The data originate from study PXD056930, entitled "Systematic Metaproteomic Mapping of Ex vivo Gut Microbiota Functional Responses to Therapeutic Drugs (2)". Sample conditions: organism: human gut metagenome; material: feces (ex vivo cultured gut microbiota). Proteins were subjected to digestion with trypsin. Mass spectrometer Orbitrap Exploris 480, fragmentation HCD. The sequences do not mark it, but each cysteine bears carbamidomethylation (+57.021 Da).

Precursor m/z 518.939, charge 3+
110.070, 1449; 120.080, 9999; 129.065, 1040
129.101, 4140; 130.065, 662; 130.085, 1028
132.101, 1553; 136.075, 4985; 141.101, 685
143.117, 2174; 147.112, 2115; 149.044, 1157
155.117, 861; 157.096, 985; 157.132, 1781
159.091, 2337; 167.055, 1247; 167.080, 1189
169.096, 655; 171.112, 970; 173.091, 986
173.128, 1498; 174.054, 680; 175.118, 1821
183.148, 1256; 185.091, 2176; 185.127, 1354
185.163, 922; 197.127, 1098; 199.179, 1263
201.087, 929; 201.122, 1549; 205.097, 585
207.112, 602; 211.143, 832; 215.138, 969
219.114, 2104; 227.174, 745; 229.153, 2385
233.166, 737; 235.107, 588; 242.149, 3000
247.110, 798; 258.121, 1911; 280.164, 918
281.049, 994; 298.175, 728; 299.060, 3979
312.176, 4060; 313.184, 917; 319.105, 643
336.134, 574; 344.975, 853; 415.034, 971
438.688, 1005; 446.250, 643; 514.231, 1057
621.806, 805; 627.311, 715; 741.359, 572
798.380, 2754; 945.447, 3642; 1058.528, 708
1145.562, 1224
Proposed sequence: GAIAPSIFGNISDHR, probability 99%
Modified residues: none; Matched intensity: 36%; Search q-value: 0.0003; Measured neutral mass: 1553.795 Da
Marked peaks: {"Imm-H": 110.07, "Imm-F": 120.08, "b2": 129.07, "y1": 175.12, "y3-H2O++": 205.10, "b3": 242.15, "internal PSI-H2O": 280.16, "internal PSI": 298.18, "y2": 312.18, "b4": 313.18, "y4": 514.23, "y11++": 621.81, "y5": 627.31, "y6": 741.36, "y7": 798.38, "y8": 945.45, "y9": 1058.53, "y10": 1145.56}